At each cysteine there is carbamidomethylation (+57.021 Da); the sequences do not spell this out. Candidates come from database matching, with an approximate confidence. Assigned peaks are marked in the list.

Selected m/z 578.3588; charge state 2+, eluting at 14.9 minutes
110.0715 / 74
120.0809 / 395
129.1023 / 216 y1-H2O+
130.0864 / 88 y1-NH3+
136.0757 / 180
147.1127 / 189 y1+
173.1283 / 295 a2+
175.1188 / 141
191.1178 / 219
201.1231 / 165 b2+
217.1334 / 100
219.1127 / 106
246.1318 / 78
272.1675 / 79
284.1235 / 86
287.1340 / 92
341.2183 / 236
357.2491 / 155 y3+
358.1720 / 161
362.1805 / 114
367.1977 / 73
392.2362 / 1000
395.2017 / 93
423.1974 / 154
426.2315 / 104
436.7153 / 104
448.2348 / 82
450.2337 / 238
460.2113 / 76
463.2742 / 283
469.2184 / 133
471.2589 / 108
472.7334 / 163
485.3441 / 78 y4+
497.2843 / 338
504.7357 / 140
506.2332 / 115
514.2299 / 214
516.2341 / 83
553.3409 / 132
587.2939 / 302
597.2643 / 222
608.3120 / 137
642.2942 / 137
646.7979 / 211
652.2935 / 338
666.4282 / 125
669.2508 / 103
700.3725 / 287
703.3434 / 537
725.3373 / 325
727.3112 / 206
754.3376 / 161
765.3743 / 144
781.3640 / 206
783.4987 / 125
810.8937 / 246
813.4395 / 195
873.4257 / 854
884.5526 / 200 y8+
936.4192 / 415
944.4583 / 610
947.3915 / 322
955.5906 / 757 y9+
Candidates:
#1 SIATNALKPIK | very likely, 90%
Mods: none; Chemical formula: C52H94N14O15; Theoretical neutral mass: 1154.7023 Da; Explained intensity: 15%; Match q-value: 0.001; Protein: VPS10 domain-containing protein (PPAR00522_LOCUS1385, A0A7S0UPU6); Location: 29-39

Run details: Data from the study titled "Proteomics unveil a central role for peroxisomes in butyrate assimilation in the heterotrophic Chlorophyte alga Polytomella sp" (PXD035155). Biological source: Polytomella sp. SAG 198.80. Recorded for this sample: strain: SAG 198.80; material: cells; medium: HBP medium with butyrate (1 gC/L); time: exponential growth phase. Proteins were proteolysed with trypsin. Instrument for these spectra: Q Exactive HF.